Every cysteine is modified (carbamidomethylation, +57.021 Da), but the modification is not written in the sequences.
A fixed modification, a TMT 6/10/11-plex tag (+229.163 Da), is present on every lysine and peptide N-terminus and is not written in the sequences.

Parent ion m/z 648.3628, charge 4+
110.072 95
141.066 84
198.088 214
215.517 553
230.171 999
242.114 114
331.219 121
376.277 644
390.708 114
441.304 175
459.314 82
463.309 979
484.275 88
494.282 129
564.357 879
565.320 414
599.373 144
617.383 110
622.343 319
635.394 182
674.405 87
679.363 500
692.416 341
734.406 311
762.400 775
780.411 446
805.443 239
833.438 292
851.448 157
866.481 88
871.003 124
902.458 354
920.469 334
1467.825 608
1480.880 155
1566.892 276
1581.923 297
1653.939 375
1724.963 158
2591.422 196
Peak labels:
| m/z | ion |
|---|---|
| 376.277 | y1 +K |
| 463.309 | y2 +S |
| 564.357 | y3 +T |
| 635.394 | y4 +A |
| 692.416 | y5 +G |
| 866.481 | y7 +SS |
| 1480.880 | y11 |
| 1581.923 | y12 +T |
| 331.219 | b1 +T |
| 494.282 | b2 +Y |
| 565.320 | b3 +A |
| 622.343 | b4 +G |
| 679.363 | b5 +G |
| 780.411 | b6 +T |
| 851.448 | b7 +A |
| 1467.825 | b11 |
| 1566.892 | b12 +V |
| 1653.939 | b13 +S |
| 1724.963 | b14 +A |
| 617.383 | y4-H2O |
| 674.405 | y5-H2O |
| 762.400 | b6-H2O |
| 833.438 | b7-H2O |
| 920.469 | b8-H2O |
| 441.304 | internal-TK-H2O |
| 459.314 | internal-TK |
| 230.171 | tag ion |
First choice: TYAGGTASATKVSASSGATSK
How sure: near certain
Modifications: only the fixed ones | Theoretical neutral mass: 2589.4218 Da | Precursor error: +0.1 ppm | Cleavages seen: 18 of 20 | Source protein: Isoform 5 of Calpastatin (CAST, P20810-5) | Precursor neutral mass: 2589.422 Da | Order taken from the database: S8-A9

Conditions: Derived from Homo sapiens. Sample details: strain: iPSC line with NKX2-1 GFP and SFTPC tdTomato reporters; material: iPSC-derived alveolar epithelial type 2 cells; genotype: doxycycline-inducible KRAS G12D in AAVS1; extract: whole proteome; tmt mix: doxycycline vs vehicle. Peptides were produced with trypsin as the protease. The mass spectrometer was Q Exactive HF-X. Charge deconvolution was applied to those fragments whose charge was readable.